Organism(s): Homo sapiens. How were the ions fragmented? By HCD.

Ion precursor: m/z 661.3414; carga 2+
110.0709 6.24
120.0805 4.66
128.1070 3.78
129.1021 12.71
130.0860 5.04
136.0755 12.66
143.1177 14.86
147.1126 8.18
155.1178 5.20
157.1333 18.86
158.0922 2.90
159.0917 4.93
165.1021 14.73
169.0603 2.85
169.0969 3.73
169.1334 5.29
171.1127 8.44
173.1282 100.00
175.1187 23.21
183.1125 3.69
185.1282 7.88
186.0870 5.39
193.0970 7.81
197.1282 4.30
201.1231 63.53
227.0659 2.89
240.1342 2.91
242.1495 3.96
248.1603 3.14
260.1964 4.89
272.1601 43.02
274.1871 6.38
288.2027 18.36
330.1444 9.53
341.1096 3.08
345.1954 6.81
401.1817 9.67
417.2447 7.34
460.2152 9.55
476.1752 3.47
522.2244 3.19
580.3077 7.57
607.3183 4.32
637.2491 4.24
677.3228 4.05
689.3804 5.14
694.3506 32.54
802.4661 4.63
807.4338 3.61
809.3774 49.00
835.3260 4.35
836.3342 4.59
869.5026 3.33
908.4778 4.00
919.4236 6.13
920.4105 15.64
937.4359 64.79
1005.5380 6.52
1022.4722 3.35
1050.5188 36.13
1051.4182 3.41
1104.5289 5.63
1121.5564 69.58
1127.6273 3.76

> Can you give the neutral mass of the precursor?
1320.668 Da, i.e. (m/z − 1.00728) × 2.

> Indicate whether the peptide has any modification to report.
Nope.

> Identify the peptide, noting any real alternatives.
SIALQDNYEIR
Est. probability: 99%
Also possible: none close

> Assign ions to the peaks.
ion	m/z
Y immonium	136.0755
internal-IA-CO	157.1333
y1-NH3	158.0922
a2	173.1282
y1	175.1187
b2-H2O	183.1125
internal-IA	185.1282
b2	201.1231
internal-LQ	242.1495
b3	272.1601
y2	288.2027
y3	417.2447
y7-H2O(2+)	460.2152
y4	580.3077
y5-NH3	677.3228
y5	694.3506
y6	809.3774
y7-H2O	919.4236
y7-NH3	920.4105
y7	937.4359
y8	1050.5188
y9-NH3	1104.5289
y9	1121.5564